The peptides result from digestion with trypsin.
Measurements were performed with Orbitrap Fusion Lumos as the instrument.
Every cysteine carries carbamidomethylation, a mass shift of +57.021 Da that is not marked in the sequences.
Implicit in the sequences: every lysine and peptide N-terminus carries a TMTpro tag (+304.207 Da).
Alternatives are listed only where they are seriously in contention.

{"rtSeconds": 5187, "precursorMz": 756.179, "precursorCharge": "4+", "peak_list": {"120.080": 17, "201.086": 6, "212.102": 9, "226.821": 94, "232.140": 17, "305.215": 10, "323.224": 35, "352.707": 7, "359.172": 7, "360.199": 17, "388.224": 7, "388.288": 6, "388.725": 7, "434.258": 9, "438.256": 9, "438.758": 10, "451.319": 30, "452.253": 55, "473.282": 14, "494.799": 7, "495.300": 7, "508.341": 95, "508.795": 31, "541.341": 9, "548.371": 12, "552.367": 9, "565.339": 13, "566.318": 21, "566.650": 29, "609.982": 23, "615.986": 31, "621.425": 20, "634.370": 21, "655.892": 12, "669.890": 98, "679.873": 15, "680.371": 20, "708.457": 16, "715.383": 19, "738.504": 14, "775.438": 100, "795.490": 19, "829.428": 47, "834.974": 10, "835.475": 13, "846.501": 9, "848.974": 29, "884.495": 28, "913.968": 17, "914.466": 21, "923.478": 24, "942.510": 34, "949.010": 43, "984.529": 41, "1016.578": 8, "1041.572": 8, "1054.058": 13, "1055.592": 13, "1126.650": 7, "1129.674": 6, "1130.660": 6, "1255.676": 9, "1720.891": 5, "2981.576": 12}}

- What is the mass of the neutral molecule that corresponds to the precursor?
  3020.687 Da, from (m/z − 1.00728) × 4.

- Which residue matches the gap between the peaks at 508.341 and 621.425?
  Gap: 113.084 | Match: leucine or isoleucine (L/I) | Residue mass: 113.084

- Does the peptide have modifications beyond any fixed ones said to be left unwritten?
  No, nothing to report.

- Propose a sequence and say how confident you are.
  {"HVYAQIINDVDGNTLVAVSSLGK": "99%"}

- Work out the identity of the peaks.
  451.319 = y1, 508.341 = y2, 621.425 = y3, 708.457 = y4, 795.490 = y5, 541.341 = b2, 352.707 = b3^2, 775.438 = b4, 388.224 = b4^2, 452.253 = b5^2, 1016.578 = b6, 508.795 = b6^2, 1129.674 = b7, 565.339 = b7^2, 679.873 = b9^2, 913.968 = b14-H2O^2, 914.466 = b14-NH3^2, 305.215 = tag ion, 680.371 = b9^2 M+1

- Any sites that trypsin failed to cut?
  Zero missed sites.

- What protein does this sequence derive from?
  Large ribosomal subunit protein uL18 (rplR, Q6MJ28), residues 44 to 66.

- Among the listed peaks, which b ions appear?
  b2, b3, b4, b5, b6, b7 and b9.

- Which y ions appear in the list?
  y1, y2, y3, y4 and y5.